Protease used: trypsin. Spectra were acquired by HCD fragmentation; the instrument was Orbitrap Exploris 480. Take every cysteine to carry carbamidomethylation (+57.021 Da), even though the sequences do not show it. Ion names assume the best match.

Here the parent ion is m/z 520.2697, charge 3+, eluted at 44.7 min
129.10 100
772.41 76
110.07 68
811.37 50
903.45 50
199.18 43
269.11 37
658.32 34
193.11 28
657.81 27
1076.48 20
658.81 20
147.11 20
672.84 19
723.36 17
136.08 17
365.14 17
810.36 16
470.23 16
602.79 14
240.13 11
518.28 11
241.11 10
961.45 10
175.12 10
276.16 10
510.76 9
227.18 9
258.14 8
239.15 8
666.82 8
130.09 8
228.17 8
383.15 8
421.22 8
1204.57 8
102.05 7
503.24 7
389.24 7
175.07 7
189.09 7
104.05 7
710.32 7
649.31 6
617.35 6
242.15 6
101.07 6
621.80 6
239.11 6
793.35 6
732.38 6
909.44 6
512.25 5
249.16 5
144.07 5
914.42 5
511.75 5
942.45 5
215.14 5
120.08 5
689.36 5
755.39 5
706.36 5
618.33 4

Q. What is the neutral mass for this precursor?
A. Using (m/z − 1.00728) × 3, the mass is 1557.787 Da.

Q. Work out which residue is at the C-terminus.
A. Residue: lysine (K).

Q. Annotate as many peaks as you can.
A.
ion	m/z
Imm-Q	101.07
Imm-E	102.05
y1-H2O	129.10
y1-NH3	130.09
y1	147.11
a2	199.18
b2	227.18
y2-H2O	258.14
y2	276.16
y3	389.24
y4	518.28
y11++	602.79
y5	617.35
y12-H2O++	657.81
y12-H2O++ isotope	658.32
y12++	666.82
y13++	723.36
y6	732.38
b9	942.45
y9	961.45
y10	1076.48
y11	1204.57

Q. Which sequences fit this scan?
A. LLQKDGGDDVEIEK, 0.99

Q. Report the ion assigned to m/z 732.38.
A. Identity of m/z 732.38: y6 - the last 6 residues (DVEIEK), charge 1+.

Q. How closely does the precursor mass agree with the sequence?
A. Error -0.9 ppm vs. calculated m/z 520.2701.

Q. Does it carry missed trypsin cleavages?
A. 1 (after K4).